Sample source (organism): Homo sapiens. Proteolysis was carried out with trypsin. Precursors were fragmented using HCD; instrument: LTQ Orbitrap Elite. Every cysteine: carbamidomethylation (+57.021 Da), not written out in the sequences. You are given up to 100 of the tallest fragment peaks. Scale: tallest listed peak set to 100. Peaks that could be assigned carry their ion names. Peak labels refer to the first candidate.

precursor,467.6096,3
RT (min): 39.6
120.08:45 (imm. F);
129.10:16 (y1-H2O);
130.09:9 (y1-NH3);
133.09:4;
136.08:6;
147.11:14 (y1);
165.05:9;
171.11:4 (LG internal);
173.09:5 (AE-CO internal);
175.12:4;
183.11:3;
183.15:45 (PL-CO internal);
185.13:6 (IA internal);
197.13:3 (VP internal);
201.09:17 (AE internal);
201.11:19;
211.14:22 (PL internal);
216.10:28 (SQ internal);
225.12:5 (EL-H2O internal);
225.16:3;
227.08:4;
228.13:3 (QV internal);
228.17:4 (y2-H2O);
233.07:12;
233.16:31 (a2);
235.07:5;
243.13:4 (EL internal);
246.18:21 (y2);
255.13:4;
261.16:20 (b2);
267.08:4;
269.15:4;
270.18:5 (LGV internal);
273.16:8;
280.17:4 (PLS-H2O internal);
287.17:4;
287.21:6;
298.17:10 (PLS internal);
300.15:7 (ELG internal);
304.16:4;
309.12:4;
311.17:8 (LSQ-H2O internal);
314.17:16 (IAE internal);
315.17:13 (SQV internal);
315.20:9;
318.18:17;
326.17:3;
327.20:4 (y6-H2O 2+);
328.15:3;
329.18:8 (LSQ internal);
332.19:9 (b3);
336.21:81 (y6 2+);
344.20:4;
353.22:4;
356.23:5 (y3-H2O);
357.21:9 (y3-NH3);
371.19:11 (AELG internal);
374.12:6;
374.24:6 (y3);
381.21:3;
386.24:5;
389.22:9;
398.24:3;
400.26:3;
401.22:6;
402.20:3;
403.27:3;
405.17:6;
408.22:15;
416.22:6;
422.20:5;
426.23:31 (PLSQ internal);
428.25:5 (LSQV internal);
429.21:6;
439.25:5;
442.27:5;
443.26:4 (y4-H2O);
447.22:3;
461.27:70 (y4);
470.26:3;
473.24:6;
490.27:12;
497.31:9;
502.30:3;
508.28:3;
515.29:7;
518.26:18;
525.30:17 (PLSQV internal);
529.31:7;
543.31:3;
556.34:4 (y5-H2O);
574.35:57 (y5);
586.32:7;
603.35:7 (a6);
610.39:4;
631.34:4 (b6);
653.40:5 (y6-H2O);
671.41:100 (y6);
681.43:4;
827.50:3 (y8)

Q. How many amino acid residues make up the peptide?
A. The peptide has 13 residues.

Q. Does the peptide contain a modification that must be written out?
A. None.

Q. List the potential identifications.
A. FIAELGVPLSQVK
ID confidence: very strong

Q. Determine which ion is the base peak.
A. m/z 671.41 corresponds to y6, i.e. the last 6 residues (PLSQVK), charge 1+.

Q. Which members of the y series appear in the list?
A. y1, y2, y3, y4, y5, y6 and y8.

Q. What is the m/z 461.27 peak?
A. What appears at m/z 461.27 is y4, namely the last 4 residues (SQVK), charge 1+.

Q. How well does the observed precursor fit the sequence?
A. m/z (calc) = 467.6098; error = -0.4 ppm.